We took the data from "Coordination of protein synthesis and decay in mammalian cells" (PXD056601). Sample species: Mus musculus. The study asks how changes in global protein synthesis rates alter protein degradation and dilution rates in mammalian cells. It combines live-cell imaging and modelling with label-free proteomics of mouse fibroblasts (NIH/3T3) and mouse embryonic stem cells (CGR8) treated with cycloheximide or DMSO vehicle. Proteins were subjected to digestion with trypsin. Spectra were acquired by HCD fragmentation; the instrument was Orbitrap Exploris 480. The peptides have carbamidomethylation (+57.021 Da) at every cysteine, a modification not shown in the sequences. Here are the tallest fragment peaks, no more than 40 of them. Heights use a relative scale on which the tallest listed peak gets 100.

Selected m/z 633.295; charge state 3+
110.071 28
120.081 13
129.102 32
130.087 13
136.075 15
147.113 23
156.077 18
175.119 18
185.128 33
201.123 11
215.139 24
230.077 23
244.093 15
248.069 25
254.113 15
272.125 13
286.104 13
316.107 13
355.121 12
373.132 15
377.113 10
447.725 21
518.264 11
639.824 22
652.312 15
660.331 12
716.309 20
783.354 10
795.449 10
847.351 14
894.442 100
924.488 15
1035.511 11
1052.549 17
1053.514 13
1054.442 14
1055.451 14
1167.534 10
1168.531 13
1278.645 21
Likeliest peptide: SCEATAPSSIPHIEENR - fairly confident, 90%
Theoretical neutral mass: 1896.8636 Da
From protein: Thioredoxin domain-containing protein 11 (Txndc11, Q8K2W3)
Location: 536-552
Species: Mus musculus
Measured neutral mass: 1896.863 Da
Annotated peaks:
m/z 175.119: y1
m/z 660.331: y5
m/z 894.442: y7
m/z 447.725: y7²⁺
m/z 1278.645: y11
m/z 639.824: y11²⁺
m/z 248.069: b2
m/z 377.113: b3
m/z 254.113: int(PSS-H2O)
m/z 272.125: int(PSS)
m/z 373.132: int(EEN)
m/z 110.071: imm(H)